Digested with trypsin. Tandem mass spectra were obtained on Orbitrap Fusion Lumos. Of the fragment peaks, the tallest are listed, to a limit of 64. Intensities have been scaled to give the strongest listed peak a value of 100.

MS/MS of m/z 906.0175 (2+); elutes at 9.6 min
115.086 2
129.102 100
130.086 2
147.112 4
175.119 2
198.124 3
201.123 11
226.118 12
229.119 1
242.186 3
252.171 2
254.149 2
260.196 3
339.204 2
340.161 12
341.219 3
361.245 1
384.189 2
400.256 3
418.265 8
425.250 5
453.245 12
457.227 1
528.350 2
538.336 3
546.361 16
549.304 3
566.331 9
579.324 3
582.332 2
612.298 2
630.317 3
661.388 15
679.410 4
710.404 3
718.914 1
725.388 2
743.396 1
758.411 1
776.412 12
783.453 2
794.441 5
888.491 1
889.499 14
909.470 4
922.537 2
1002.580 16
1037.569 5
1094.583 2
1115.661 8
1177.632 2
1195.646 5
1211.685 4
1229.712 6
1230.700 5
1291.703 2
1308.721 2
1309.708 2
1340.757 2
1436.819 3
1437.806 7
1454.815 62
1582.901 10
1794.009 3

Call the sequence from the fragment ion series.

The precursor is at m/z 906.0175, its charge is 2+, and its neutral mass is 1810.020 Da.

The y series goes from the C-terminus, and its starting value is water plus a proton (19.018):
y1 147.112: +128.094 = K
y2 260.196: +113.084 = L/I
y3 361.245: +101.049 = T
y4 418.265: +57.020 = G
y5 546.361: +128.096 = K
y6 661.388: +115.027 = D
y7 776.412: +115.024 = D
y8 889.499: +113.087 = L/I
y9 1002.580: +113.081 = L/I
y10 1115.661: +113.081 = L/I
y11 1229.712: +114.051 = N
y13 1454.815: +225.103 = possibly P + Q
y14 1582.901: +128.086 = K
From the last y ion to the whole peptide (MH+): 228.13 = possibly D + L/I, or E + V

Reading from the N-terminal end, the b series starts at a proton (1.007):
b2 229.119: +228.112 = possibly D + L/I, or E + V, or M + P
b? 582.332: +353.213 = a gap that this step does not resolve
b? 922.537: +340.205 = a gap that this step does not resolve

Putting the steps together: [228.112]K[225.103]NLLLDDKGTLK. This is not a full sequence. L stands for leucine or isoleucine, which have the same mass.

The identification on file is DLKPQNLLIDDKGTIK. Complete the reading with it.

Gap 228.112 -> DL (228.111)
Gap 225.103 -> PQ (225.111)
Whole peptide: calculated 1810.020 Da, measured 1810.020.

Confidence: 0.99
Ions assigned:
y1-H2O 129.102
y13 1454.815
y5 546.361
y9 1002.580
y6 661.388
y8 889.499
y7 776.412
int(PQN) 340.161
int(PQ) 226.118
int(PQNL) 453.245
a2 201.123
y14 1582.901
int(PQNLL) 566.331
y4 418.265
y10 1115.661
y13-NH3 1437.806
y11 1229.712
int(PQNLLI) 679.410
y1 147.112
y11-H2O 1211.685
int(PQ-CO) 198.124
y2 260.196
y2-H2O 242.186
y13-H2O 1436.819
y4-H2O 400.256
int(NLL) 341.219
b3-H2O 339.204
y12-NH3 1340.757
b8 922.537
y1-NH3 130.086
y5-H2O 528.350
b5 582.332
y14-NH3++ 783.453
y3 361.245
y13-H2O++ 718.914
int(LIDD) 457.227
y7-H2O 758.411
b2 229.119